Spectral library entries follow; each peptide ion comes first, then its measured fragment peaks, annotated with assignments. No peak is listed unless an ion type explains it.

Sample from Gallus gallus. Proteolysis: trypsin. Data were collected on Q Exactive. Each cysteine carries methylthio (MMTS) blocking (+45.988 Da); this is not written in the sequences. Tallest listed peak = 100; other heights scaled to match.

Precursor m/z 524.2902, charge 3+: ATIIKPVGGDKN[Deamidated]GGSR
m/z=112.087; rel=19; annotation=imm R-NH3 | m/z=145.097; rel=37; annotation=a2 | m/z=155.082; rel=27; annotation=b2-H2O | m/z=175.118; rel=100; annotation=y1 | m/z=244.140; rel=39; annotation=y2-H2O | m/z=262.150; rel=22; annotation=y2
m/z=268.166; rel=51; annotation=b3-H2O | m/z=376.194; rel=66; annotation=y4 | m/z=424.696; rel=28; annotation=y9(2+) | m/z=491.221; rel=64; annotation=y5 | m/z=586.807; rel=81; annotation=y12(2+) | m/z=619.317; rel=55; annotation=y6
m/z=643.352; rel=29; annotation=y13(2+) | m/z=690.352; rel=29; annotation=b15-NH3(2+) | m/z=848.388; rel=43; annotation=y9 | m/z=1044.504; rel=63; annotation=y11
Probability: 99%